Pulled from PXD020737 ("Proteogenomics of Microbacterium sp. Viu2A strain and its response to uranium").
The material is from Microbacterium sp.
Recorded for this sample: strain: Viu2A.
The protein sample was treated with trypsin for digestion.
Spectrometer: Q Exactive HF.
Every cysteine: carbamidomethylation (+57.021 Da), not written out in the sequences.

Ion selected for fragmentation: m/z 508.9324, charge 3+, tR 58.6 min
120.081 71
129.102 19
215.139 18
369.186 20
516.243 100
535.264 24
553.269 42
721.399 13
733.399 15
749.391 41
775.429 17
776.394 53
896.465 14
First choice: RPDPSPVFLPERD
Reliability: highly likely, 90%
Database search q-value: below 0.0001
Residues whose order the peaks leave open: R1-D3, P4-S5, P6-V7, P10-D13
Peak identities: 120.08 immonium F; 369.19 b3; 516.24 y4; 535.26 b5-H2O; 553.27 b5; 721.40 a7; 749.39 b7; 776.39 y6; 896.47 b8